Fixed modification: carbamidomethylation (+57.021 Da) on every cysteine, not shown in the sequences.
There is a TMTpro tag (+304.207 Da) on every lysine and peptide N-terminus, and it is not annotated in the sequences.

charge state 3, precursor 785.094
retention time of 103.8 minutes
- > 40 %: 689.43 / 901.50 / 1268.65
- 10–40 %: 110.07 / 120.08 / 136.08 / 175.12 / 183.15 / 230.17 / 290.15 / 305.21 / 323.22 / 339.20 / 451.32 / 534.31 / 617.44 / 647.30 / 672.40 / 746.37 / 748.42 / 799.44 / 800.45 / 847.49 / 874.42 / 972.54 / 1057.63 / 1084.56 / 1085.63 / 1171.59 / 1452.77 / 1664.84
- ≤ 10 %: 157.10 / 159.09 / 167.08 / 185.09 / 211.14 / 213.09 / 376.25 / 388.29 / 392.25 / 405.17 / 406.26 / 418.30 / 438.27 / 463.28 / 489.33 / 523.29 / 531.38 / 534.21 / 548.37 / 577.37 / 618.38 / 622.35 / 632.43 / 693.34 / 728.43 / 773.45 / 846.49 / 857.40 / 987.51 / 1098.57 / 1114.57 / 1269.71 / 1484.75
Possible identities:
1. RLDPDAIPSPIQVIEDDR, 0.50
2. RIDPDAIPSPIQVIEDDR, 0.50
The sequence fits with Ile and with Leu.
Marked peaks, assuming the first: {"157.10": "int(PS-CO)", "167.08": "int(PS-H2O)", "175.12": "y1", "183.15": "int(IP-CO)", "185.09": "int(PS)", "211.14": "int(IP)", "213.09": "int(DP)", "290.15": "y2", "305.21": "intact tag", "339.20": "int(PIQ)", "405.17": "y3", "438.27": "int(PIQV)", "523.29": "int(PSPIQ)", "534.21": "y4", "534.31": "b7-H2O 2+", "622.35": "int(PSPIQV)", "647.30": "y5", "672.40": "b3-NH3", "689.43": "b3", "746.37": "y6", "857.40": "y7-NH3", "874.42": "y7", "901.50": "b5", "972.54": "b6", "987.51": "y8", "1057.63": "a7", "1084.56": "y9", "1085.63": "b7", "1171.59": "y10", "1268.65": "y11", "1269.71": "b9", "1452.77": "y13", "1664.84": "y15"}

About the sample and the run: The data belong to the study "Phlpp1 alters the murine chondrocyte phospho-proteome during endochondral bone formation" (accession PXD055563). The sample comes from Mus musculus. Recorded for this sample: material: chondrocytes; extract: total protein (unenriched); fraction: 09. Protease: trypsin. MS/MS acquired on Orbitrap Fusion Lumos.